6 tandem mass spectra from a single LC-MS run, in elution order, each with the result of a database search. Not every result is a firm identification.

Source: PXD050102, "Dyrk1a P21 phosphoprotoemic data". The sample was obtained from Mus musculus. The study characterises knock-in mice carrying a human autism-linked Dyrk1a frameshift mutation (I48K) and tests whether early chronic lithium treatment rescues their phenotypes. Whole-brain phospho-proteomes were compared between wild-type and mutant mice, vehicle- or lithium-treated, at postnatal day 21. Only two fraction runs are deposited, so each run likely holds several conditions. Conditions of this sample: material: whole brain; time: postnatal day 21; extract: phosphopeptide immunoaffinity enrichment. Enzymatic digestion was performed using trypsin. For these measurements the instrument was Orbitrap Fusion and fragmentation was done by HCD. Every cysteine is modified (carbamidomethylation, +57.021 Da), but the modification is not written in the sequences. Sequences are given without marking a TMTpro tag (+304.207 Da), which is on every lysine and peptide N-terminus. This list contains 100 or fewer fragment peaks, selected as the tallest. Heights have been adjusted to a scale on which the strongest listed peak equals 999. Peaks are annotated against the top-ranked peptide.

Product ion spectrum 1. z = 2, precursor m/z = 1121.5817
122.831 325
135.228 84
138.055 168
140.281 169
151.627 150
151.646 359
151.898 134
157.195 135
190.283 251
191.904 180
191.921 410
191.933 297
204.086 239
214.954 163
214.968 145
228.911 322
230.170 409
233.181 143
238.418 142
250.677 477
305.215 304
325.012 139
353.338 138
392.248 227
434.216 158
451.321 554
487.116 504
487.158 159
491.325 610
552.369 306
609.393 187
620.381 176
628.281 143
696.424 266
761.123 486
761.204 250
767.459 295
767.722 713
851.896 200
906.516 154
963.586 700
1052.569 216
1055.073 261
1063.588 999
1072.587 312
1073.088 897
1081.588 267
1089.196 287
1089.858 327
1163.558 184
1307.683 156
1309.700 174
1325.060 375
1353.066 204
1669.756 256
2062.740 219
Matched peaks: 305.215 intact tag, 392.248 b1, 451.321 y1, 552.369 y2, 609.393 y3, 696.424 y4, 767.459 y5, 963.586 y7, 1072.587 parent-H3PO4 2+
Shortlist:
- SSFS(+79.97)EGQTAPVASGTK | 60%
- SS(+79.97)FSEGQTAPVASGTK | 25%
- anything else | 15%

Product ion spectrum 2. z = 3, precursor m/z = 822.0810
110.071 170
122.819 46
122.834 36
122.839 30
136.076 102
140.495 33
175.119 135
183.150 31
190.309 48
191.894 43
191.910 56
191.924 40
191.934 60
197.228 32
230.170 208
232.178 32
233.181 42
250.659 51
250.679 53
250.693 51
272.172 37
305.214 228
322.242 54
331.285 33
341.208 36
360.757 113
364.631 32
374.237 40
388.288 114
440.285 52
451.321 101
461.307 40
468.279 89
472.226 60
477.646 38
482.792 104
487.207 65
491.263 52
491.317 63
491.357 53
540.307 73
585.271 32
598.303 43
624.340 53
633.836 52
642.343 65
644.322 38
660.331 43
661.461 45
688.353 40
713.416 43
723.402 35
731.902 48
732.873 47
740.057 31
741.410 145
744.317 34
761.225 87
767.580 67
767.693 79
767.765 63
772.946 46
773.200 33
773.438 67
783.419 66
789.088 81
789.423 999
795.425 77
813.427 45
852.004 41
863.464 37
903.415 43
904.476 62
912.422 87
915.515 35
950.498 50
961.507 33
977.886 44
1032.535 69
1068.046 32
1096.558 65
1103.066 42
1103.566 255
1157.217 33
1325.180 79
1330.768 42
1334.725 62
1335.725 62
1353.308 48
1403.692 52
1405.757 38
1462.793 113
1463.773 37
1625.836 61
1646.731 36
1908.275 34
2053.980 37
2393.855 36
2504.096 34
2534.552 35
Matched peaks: 136.076 imm(Y), 175.119 y1, 305.214 intact tag, 360.757 y3 2+, 440.285 a1, 468.279 b1, 482.792 y5 2+, 540.307 y6 2+, 642.343 b3, 713.416 a4, 723.402 b4-H2O, 731.902 y11-H3PO4 2+, 741.410 b4, 789.423 parent-H3PO4 3+, 813.427 y12-H3PO4 2+, 904.476 b5, 1032.535 b7, 1334.725 y9-H3PO4, 1335.725 y9-H3PO4 isotope, 1405.757 y10-H3PO4, 1462.793 y11-H3PO4, 1625.836 y12-H3PO4
Shortlist:
- YSSVYGAS(+79.97)VSDEDLKR | 55%
- YSSVYGASVS(+79.97)DEDLKR | 40%

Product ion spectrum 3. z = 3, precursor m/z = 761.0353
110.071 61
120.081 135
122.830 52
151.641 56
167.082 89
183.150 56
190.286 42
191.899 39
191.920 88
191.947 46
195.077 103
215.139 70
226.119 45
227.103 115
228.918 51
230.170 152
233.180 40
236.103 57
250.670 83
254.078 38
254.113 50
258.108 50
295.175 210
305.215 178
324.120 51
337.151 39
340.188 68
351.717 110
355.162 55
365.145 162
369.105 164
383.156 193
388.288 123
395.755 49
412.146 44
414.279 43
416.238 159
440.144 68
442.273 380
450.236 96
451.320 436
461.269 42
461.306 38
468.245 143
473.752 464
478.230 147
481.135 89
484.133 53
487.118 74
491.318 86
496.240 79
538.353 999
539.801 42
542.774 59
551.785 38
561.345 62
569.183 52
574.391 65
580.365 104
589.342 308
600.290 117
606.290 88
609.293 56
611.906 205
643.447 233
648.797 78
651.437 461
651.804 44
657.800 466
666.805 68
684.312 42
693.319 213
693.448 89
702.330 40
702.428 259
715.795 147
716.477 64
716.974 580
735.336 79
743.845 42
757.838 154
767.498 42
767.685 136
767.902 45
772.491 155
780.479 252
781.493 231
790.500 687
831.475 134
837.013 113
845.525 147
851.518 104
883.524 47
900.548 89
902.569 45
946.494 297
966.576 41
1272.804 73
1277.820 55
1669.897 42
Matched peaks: 110.071 imm(H), 120.081 imm(F), 295.175 b2 2+, 305.215 intact tag, 351.717 b3 2+, 414.279 a1, 416.238 b4 2+, 442.273 b1, 451.320 y1, 473.752 b5 2+, 538.353 y2, 561.345 a2, 589.342 b2, 609.293 b8-H3PO4 2+, 651.437 y3, 666.805 b9-H3PO4 2+, 702.330 b10-H3PO4 2+, 702.428 b3, 715.795 b9 2+, 780.479 y4, 831.475 b4, 851.518 y5, 946.494 b5
Shortlist:
- HFLEDSS(+79.97)DDAELSK | 55%
- HFLEDS(+79.97)SDDAELSK | 45%

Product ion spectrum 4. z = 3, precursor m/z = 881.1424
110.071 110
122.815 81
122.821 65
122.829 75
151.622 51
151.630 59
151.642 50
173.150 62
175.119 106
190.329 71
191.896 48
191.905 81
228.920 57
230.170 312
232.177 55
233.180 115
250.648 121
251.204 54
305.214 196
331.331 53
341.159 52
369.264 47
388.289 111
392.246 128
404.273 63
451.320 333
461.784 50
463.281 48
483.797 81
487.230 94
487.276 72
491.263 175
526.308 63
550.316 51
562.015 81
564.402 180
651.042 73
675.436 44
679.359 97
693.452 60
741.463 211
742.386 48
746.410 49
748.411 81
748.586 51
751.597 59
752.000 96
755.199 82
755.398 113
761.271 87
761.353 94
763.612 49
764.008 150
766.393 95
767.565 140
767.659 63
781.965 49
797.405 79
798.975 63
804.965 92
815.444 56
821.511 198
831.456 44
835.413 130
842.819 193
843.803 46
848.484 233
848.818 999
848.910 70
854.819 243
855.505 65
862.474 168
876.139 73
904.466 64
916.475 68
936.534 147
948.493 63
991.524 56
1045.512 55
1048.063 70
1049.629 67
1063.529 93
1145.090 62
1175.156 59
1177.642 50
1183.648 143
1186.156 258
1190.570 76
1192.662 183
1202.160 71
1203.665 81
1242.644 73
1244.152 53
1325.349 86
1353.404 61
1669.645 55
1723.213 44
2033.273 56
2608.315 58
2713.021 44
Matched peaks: 305.214 intact tag, 392.246 b1, 451.320 y1, 463.281 b2, 550.316 b3, 564.402 y2, 675.436 y3-H2O, 693.452 y3, 741.463 y7 2+, 798.975 y8 2+, 821.511 y4, 848.484 parent-H3PO4 3+, 855.505 y9 2+, 936.534 y5, 1049.629 y6
Shortlist:
- SASQS(+79.97)SLDKLDQELK | 65%
- SASQSS(+79.97)LDKLDQELK | 30%

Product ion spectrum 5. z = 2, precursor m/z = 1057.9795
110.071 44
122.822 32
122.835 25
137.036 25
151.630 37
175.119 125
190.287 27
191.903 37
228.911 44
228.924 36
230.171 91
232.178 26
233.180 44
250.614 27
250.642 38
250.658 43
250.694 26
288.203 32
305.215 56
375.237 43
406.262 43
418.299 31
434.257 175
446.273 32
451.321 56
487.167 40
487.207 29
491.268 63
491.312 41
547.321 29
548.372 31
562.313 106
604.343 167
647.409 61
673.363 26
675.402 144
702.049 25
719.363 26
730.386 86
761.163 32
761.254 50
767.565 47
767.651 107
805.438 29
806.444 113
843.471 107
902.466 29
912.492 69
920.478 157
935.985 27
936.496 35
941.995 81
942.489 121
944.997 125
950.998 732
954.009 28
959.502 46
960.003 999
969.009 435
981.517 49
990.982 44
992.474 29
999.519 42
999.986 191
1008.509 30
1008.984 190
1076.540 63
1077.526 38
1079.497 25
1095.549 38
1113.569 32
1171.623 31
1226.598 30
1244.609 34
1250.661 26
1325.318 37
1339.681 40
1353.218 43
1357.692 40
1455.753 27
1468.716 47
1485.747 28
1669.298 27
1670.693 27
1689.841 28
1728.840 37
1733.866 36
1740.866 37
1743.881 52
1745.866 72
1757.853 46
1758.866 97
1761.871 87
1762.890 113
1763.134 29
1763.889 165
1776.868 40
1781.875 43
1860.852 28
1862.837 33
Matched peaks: 175.119 y1, 288.203 y2, 305.215 intact tag, 375.237 y3, 406.262 a1, 434.257 b1, 446.273 y4, 547.321 y5, 562.313 b2, 604.343 y6, 647.409 a3, 673.363 y7-H3PO4, 675.402 b3, 730.386 y8-H3PO4, 806.444 b4, 843.471 y9-H3PO4, 902.466 b5-H2O, 920.478 b5, 1008.984 parent-H3PO4 2+, 1076.540 b7-H3PO4
Shortlist:
- EQLMNSS(+79.97)LGS(+79.97)GTASLR | 65%
- EQLMNS(+79.97)SLGS(+79.97)GTASLR | 30%

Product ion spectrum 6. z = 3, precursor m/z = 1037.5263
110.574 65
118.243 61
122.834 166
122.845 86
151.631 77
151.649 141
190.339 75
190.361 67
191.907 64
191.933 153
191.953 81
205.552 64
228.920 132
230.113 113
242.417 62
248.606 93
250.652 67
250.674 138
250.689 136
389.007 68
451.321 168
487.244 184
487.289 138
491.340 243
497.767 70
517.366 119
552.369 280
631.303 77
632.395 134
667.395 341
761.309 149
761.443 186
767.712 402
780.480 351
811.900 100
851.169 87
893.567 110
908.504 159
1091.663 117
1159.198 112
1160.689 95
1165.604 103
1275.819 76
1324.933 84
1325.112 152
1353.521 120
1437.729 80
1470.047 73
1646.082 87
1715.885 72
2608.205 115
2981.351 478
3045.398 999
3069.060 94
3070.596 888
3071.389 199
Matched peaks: 451.321 y1, 517.366 b2, 552.369 y2, 632.395 b3, 667.395 y3, 761.443 b4, 780.480 y4, 893.567 y5, 908.504 b5, 1091.663 y7, 1160.689 y8-H3PO4, 1165.604 b7
Shortlist:
- VLDEFEQNEDETVS(+79.97)PTLLDTK | 85%
- anything else | 15%
Explained intensity: 24%; Order taken from the database: V1-L2, E6-Q7, N8-S14, P15-T16